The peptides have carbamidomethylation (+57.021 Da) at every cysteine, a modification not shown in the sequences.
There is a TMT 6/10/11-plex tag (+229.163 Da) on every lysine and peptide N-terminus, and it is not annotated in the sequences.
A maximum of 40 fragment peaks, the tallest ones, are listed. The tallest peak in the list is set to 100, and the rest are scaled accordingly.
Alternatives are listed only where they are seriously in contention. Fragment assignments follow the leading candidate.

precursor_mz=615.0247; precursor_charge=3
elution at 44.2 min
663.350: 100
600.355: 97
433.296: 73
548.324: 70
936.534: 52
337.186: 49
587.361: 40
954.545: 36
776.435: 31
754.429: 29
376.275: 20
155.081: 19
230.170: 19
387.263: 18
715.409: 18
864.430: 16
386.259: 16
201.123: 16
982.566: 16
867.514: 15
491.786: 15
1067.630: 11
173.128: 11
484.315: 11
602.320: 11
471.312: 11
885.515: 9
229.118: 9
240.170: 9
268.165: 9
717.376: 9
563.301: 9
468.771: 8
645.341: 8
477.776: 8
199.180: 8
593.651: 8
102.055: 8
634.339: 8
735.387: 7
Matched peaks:
m/z 376.275: y1+
m/z 433.296: y2+
m/z 548.324: y3+
m/z 663.350: y4+
m/z 776.435: y5+
m/z 471.312: b2+
m/z 600.355: b3+
m/z 754.429: b5+
m/z 867.514: b6+
m/z 954.545: b7+
m/z 1067.630: b8+
m/z 645.341: y4-H2O+
m/z 936.534: b7-H2O+
m/z 155.081: internal-PG
m/z 173.128: internal-LS-CO
m/z 201.123: internal-LS
m/z 229.118: internal-ID
m/z 268.165: internal-PGL
m/z 102.055: imm(E)
m/z 230.170: whole tag
Proposed peptides:
1. QLEPGLSIIDN(+0.98)GK - 0.99
Mods: deamidation on N11 | Molecular formula: C76[13C]8H141N17[15N]2O26 | Theoretical neutral mass: 1842.0504 Da | Precursor mass error: +1.0 ppm | Cleavages seen: 10 of 12 | Organism: Oceanidesulfovibrio marinus | Neutral mass: 1842.052 Da | Order not shown by the fragments: Q1-L2, P4-G5

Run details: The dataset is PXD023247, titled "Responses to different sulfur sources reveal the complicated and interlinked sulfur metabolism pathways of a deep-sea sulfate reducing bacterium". organism=Oceanidesulfovibrio marinus. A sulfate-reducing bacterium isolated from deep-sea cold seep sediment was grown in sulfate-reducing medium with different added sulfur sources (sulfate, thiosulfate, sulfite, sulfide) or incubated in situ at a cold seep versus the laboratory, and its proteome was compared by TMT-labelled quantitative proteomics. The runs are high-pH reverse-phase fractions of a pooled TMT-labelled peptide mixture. Experimental condition: run type: fraction series; strain: CS1; material: cells. Digestion protease: trypsin. Precursors were fragmented using HCD; instrument: Q Exactive Plus.